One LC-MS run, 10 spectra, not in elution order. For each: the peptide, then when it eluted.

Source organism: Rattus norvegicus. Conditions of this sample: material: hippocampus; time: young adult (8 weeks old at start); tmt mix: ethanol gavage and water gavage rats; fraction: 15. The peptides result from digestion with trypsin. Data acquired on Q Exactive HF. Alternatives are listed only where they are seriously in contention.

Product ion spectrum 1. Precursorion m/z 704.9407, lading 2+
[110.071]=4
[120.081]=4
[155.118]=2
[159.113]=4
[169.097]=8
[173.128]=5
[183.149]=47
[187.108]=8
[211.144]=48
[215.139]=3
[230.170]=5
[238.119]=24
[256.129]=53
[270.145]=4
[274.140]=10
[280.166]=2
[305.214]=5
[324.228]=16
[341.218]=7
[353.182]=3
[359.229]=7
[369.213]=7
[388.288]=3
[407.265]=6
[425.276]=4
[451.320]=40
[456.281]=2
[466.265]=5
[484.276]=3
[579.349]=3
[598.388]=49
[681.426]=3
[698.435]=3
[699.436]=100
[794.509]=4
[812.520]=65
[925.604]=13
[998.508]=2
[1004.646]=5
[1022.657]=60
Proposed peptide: VSSLPIITFK[TMTpro] - 99%
Labelled peaks: y3 = 699.436; y4 = 812.520; y6 = 1022.657; b3-H2O = 256.129; y2 = 598.388; internal LP = 211.144; internal LP-CO = 183.149; y1 = 451.320; internal LPI = 324.228; y5 = 925.604; b3 = 274.140; b2 = 187.108; b2-H2O = 169.097; b4-H2O = 369.213; b5-H2O = 466.265; cleaved tag = 305.214; y6-H2O = 1004.646; internal PIIT = 425.276; F immonium = 120.081; a2 = 159.113; y4-H2O = 794.509; y3-H2O = 681.426; b5 = 484.276; b6-H2O = 579.349; internal IT = 215.139; a5 = 456.281
Eluted at 81.6 min

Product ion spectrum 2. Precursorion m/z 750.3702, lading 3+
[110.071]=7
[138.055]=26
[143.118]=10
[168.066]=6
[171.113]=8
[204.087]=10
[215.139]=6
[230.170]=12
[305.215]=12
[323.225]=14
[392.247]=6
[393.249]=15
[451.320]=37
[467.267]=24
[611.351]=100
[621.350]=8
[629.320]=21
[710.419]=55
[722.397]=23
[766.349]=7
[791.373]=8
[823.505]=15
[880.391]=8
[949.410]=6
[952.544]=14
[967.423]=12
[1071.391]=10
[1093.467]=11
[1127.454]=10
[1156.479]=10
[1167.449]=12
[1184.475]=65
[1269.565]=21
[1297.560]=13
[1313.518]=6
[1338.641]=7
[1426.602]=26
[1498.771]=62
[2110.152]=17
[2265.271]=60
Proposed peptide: IGAQSHGDNSC[Carbamidomethyl]GIEIVC[Carbamidomethyl]K[TMTpro] - 99%
Labelled peaks: y2 = 611.351; b12 = 1184.475; y3 = 710.419; y1 = 451.320; b14 = 1426.602; a13 = 1269.565; y4 = 823.505; y5 = 952.544; b13 = 1297.560; b12-NH3 = 1167.449; b10 = 967.423; cleaved tag = 305.215; a12 = 1156.479; a2 = 143.118; b11 = 1127.454; b9 = 880.391; b2 = 171.113; H immonium = 110.071; b8 = 766.349; b10-H2O = 949.410
Eluted at 44.0 min

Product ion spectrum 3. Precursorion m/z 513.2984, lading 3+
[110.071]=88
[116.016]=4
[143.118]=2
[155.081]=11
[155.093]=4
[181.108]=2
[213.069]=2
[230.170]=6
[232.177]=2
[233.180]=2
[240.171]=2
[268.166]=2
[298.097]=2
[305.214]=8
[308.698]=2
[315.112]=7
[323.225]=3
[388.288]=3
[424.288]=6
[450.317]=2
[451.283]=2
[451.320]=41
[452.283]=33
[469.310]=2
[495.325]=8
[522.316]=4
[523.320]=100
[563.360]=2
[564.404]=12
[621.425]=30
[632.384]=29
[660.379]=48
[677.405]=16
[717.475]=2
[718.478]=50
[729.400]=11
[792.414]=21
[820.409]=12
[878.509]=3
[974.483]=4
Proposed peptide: [TMTpro]-FAHC[Carbamidomethyl]PGIK[TMTpro] - 99%
Labelled peaks: b2 = 523.320; H immonium = 110.071; y4 = 718.478; b3 = 660.379; y1 = 451.320; b1 = 452.283; y3 = 621.425; a3 = 632.384; a4 = 792.414; b4 = 820.409; y2 = 564.404; internal PG = 155.081; a2 = 495.325; cleaved tag = 305.214; internal C[Carbamidomethyl]PG = 315.112; a1 = 424.288; b6 = 974.483; y5 = 878.509; internal HC[Carbamidomethyl] = 298.097; internal PGI = 268.166
Eluted at 40.1 min

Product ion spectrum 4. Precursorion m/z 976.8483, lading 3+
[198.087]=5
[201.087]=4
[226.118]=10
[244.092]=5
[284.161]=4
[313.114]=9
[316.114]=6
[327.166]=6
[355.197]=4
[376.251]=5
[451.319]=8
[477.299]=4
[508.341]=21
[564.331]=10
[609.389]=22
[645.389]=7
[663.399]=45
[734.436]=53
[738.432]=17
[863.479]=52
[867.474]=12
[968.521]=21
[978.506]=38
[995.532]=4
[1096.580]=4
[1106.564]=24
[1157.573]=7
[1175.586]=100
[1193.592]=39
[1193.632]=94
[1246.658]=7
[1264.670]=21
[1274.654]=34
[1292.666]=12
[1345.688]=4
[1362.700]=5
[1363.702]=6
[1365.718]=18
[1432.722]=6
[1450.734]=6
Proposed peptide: [TMTpro]-ATSVAEDQSVASLTAPQTEETGK[TMTpro] - 99%
Labelled peaks: b9-H2O = 1175.586; y8 = 1193.632; b5 = 734.436; b6 = 863.479; b4 = 663.399; b9 = 1193.592; b7 = 978.506; b10-H2O = 1274.654; b8 = 1106.564; y3 = 609.389; y9 = 1264.670; y2 = 508.341; y6 = 968.521; y10 = 1365.718; y4 = 738.432; y5 = 867.474; b10 = 1292.666; internal PQ = 226.118; b3 = 564.331; y1 = 451.319; y9-H2O = 1246.658; b4-H2O = 645.389; b11 = 1363.702; internal PQT = 327.166; b12 = 1450.734; b12-H2O = 1432.722; internal AED = 316.114; internal DQ = 244.092; b1 = 376.251; y7 = 1096.580; b2 = 477.299; b11-H2O = 1345.688; internal AE = 201.087
Eluted at 63.8 min

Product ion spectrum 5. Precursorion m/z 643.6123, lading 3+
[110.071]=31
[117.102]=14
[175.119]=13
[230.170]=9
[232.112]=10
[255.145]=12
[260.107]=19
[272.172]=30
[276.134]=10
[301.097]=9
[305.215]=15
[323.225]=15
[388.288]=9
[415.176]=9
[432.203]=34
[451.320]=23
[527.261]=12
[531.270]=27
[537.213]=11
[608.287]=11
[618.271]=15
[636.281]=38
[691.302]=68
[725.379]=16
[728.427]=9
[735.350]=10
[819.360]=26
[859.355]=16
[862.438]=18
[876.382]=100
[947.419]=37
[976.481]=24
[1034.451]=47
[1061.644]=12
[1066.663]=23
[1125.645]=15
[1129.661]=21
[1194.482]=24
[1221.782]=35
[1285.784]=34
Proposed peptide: VC[Carbamidomethyl]TFGAVC[Carbamidomethyl]SAGQC[Carbamidomethyl]VC[Carbamidomethyl]PR - 99%
Labelled peaks: y7 = 876.382; y5 = 691.302; y9 = 1034.451; b6 = 636.281; y8 = 947.419; y3 = 432.203; y2 = 272.172; y4 = 531.270; y6 = 819.360; y10 = 1194.482; b2 = 260.107; y7-NH3 = 859.355; b6-H2O = 618.271; y1 = 175.119; y2-NH3 = 255.145; a6 = 608.287; a2 = 232.112; b7 = 735.350; internal FGA = 276.134; y3-NH3 = 415.176
Eluted at 46.2 min

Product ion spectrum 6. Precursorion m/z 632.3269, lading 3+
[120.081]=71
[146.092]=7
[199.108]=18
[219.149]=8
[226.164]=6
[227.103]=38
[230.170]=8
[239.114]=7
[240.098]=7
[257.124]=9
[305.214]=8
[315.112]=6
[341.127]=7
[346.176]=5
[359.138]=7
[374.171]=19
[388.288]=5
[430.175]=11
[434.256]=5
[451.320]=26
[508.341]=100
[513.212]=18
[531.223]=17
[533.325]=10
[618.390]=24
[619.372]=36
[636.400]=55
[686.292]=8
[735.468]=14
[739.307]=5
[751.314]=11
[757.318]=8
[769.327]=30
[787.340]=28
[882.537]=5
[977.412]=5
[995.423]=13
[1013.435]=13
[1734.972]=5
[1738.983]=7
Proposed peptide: QQPTC[Carbamidomethyl]ATPEFVQGK[TMTpro] - 99%
Labelled peaks: y2 = 508.341; F immonium = 120.081; y3 = 636.400; internal PE = 227.103; y3-NH3 = 619.372; b7-H2O = 769.327; b7 = 787.340; y1 = 451.320; y3-H2O = 618.390; internal PEF = 374.171; internal PT = 199.108; internal PTC[Carbamidomethyl]AT = 531.223; y4 = 735.468; b9 = 1013.435; b9-H2O = 995.423; internal PTC[Carbamidomethyl]A = 430.175; b2 = 257.124; cleaved tag = 305.214; b6 = 686.292; b2-NH3 = 240.098; b2-H2O = 239.114; internal PTC[Carbamidomethyl]-H2O = 341.127; internal PTC[Carbamidomethyl] = 359.138; y1^2 = 226.164; y5 = 882.537
Eluted at 47.2 min

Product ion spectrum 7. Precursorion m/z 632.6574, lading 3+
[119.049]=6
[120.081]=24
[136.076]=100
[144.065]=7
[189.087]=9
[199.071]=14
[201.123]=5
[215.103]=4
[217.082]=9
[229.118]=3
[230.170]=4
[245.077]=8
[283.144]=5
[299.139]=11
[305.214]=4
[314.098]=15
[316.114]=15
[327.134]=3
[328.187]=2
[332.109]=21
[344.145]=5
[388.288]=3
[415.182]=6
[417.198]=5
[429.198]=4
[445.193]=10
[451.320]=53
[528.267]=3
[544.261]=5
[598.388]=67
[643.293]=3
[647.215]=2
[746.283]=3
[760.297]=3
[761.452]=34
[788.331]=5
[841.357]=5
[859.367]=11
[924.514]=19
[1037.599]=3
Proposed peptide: DTDIVDEAIYYFK[TMTpro] - 99%
Labelled peaks: Y immonium = 136.076; y2 = 598.388; y1 = 451.320; y3 = 761.452; F immonium = 120.081; b3 = 332.109; y4 = 924.514; internal DEA = 316.114; b3-H2O = 314.098; b2-H2O = 199.071; b8 = 859.367; internal YY-CO = 299.139; b4 = 445.193; a2 = 189.087; b2 = 217.082; internal DE = 245.077; internal VDEA = 415.182; b7 = 788.331; internal VDE = 344.145; b5 = 544.261; internal DI-CO = 201.123; b8-H2O = 841.357; a4 = 417.198; internal DEAI = 429.198; internal VD = 215.103; cleaved tag = 305.214; internal DI = 229.118; internal YY = 327.134; y5 = 1037.599; internal DIV = 328.187
Eluted at 101.2 min

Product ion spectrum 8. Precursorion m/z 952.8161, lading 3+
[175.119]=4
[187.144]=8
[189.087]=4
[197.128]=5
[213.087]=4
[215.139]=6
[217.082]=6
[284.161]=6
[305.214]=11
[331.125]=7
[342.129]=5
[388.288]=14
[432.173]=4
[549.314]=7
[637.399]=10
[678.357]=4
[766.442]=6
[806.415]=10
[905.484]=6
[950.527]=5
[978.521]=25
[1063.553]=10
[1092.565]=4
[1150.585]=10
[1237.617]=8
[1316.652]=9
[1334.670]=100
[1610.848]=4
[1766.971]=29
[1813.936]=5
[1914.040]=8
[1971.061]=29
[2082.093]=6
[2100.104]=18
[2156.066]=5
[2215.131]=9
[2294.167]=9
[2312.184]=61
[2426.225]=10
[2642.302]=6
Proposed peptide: ITSENPDEGFK[TMTpro]PSSGTVQELNFR - 99%
Labelled peaks: y12 = 1334.670; y18 = 2312.184; y13 = 1766.971; y15 = 1971.061; internal PDEGFK[TMTpro] = 978.521; y16 = 2100.104; cleaved tag = 305.214; internal GFK[TMTpro] = 637.399; y9 = 1063.553; y6 = 806.415; y19 = 2426.225; y10 = 1150.585; y12-H2O = 1316.652; y17 = 2215.131; y18-H2O = 2294.167; y11 = 1237.617; a2 = 187.144; y14 = 1914.040; y4 = 549.314; internal SEN = 331.125; b3-H2O = 284.161; internal SE = 217.082; y16-H2O = 2082.093; internal EGFK[TMTpro] = 766.442; b2 = 215.139; y21 = 2642.302; y7 = 905.484; b2-H2O = 197.128; internal PDE = 342.129; internal TS = 189.087; y5 = 678.357; internal TSEN = 432.173; internal PD = 213.087; y1 = 175.119
Eluted at 60.2 min

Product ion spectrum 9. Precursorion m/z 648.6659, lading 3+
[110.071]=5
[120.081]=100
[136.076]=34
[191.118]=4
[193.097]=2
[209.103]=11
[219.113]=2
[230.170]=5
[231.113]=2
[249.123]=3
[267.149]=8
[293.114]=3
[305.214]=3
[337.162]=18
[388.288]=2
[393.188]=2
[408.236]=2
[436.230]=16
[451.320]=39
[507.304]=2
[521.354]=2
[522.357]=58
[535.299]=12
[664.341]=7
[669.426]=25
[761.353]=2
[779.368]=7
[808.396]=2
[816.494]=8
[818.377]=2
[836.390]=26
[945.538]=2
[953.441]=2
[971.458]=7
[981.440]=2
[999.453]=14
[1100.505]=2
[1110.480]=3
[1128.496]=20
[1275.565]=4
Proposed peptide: AHQVVEDGYEFFAK[TMTpro] - 99%
Labelled peaks: F immonium = 120.081; y2 = 522.357; y1 = 451.320; Y immonium = 136.076; b8 = 836.390; y3 = 669.426; b10 = 1128.496; b3 = 337.162; b4 = 436.230; b9 = 999.453; b5 = 535.299; b2 = 209.103; y4 = 816.494; a9 = 971.458; b7 = 779.368; b6 = 664.341; H immonium = 110.071; b11 = 1275.565; internal FA-CO = 191.118; cleaved tag = 305.214; b10-H2O = 1110.480; internal YE = 293.114; a4 = 408.236; a5 = 507.304; internal FA = 219.113; a10 = 1100.505; a8 = 808.396; b9-H2O = 981.440; b8-H2O = 818.377; y5 = 945.538; b7-H2O = 761.353
Eluted at 59.4 min

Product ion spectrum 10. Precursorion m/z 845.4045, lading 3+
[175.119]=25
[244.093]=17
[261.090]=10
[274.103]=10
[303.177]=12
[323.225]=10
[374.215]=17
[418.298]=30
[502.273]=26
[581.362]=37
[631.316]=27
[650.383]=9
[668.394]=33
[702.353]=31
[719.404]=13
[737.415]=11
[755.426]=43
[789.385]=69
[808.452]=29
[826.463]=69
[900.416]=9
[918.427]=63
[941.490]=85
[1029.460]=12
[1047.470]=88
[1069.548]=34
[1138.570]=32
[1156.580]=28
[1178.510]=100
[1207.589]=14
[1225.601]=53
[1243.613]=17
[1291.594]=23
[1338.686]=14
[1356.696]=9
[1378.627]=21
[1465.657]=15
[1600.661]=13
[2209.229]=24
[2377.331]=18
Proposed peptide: [TMTpro]-LYSSADQSSLMEESAEQAQR - 99%
Labelled peaks: y10 = 1178.510; y9 = 1047.470; b6 = 941.490; b5 = 826.463; y7 = 789.385; y8 = 918.427; b9-H2O = 1225.601; b4 = 755.426; b2 = 581.362; b7 = 1069.548; b3 = 668.394; b8-H2O = 1138.570; y6 = 702.353; b1 = 418.298; b5-H2O = 808.452; b8 = 1156.580; y5 = 631.316; y4 = 502.273; y1 = 175.119; y11 = 1291.594; y12 = 1378.627; y3 = 374.215; b9 = 1243.613; internal DQ = 244.093; y13 = 1465.657; b10-H2O = 1338.686; y9-H2O = 1029.460; y2 = 303.177; b4-H2O = 737.415; internal ME = 261.090; internal SAD = 274.103; b10 = 1356.696; y8-H2O = 900.416; b3-H2O = 650.383
Eluted at 62.1 min